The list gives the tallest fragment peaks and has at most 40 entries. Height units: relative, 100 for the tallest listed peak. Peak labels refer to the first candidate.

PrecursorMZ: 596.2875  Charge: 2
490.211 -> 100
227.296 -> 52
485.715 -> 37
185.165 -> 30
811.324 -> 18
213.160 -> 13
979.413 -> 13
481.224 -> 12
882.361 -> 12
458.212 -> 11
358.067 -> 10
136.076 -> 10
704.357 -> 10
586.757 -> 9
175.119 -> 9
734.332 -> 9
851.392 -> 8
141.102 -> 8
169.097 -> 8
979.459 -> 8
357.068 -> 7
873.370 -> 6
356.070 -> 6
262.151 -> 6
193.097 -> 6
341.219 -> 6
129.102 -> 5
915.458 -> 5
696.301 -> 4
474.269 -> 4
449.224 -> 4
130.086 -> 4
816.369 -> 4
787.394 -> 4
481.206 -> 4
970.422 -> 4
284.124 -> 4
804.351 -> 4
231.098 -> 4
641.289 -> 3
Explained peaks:
141.10: internal-PA-28
169.10: internal-PA
175.12: y1
185.17: a2
213.16: b2
262.15: y2
284.12: internal-PAN(deam)
458.21: y9-64^2+
481.21: y9-18^2+
490.21: y9^2+
696.30: y6
811.32: y7
882.36: y8
979.41: y9
Hits: {"VLPAN(deam)SM(ox)AESR": "99%"}
Modified residues: deamidation on N5 and oxidation on M7
Molecular formula: C48H82N14O19S
Monoisotopic mass: 1190.5601 Da
Error: +0.3 ppm
Intensity explained: 50%
Backbone bonds with an ion: 6 of 10
From protein: Plasma membrane calcium-transporting ATPase 4 (ATP2B4, P23634)
Location: 8-18
Species: Homo sapiens
Measured neutral mass: 1190.560 Da
Order not fixed by the main ion series: V1-L2, S6-E9

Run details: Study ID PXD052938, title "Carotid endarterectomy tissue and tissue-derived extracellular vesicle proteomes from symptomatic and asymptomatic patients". The biological source of the sample is Homo sapiens. The peptides result from digestion with trypsin. The peptide ions were fragmented by HCD; the mass spectrometer was Orbitrap Exploris 480.